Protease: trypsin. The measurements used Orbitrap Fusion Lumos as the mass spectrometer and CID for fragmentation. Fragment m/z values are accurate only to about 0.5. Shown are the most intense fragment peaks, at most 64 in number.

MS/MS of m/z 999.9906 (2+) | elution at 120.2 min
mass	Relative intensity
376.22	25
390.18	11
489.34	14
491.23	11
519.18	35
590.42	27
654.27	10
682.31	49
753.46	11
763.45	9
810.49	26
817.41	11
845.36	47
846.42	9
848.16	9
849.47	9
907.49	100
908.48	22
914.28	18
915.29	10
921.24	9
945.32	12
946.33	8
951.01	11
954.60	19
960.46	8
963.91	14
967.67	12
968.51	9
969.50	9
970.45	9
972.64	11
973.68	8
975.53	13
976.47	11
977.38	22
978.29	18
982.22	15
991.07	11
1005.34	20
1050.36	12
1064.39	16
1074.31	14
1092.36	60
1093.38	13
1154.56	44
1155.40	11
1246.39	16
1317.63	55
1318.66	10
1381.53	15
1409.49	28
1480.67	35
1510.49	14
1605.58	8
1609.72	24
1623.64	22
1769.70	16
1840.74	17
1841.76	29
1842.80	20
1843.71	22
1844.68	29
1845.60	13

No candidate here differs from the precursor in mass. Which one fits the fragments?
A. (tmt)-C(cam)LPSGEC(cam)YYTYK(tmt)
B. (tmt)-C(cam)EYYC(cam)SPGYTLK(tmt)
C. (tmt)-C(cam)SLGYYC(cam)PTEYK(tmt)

Choice B ((tmt)-C(cam)EYYC(cam)SPGYTLK(tmt)). Matched ions (b and y): 4 for A, 20 for B and 8 for C.

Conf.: near certain
Peak annotations: 376.22 [y1] | 489.34 [y2] | 590.42 [y3] | 753.46 [y4] | 810.49 [y5] | 907.49 [y6] | 1154.56 [y8] | 1317.63 [y9] | 1480.67 [y10] | 1609.72 [y11] | 390.18 [b1] | 519.18 [b2] | 682.31 [b3] | 845.36 [b4] | 1005.34 [b5] | 1092.36 [b6] | 1246.39 [b8] | 1409.49 [b9] | 1510.49 [b10] | 1623.64 [b11] | 1074.31 [b6-H2O] | 1605.58 [b11-H2O] | 491.23 [a2] | 654.27 [a3] | 817.41 [a4] | 977.38 [a5] | 1064.39 [a6] | 1381.53 [a9] | 991.07 [parent-H2O²⁺] | 846.42 [b4 iso1] | 908.48 [y6 iso1] | 1093.38 [b6 iso1] | 1155.40 [y8 iso1] | 1318.66 [y9 iso1]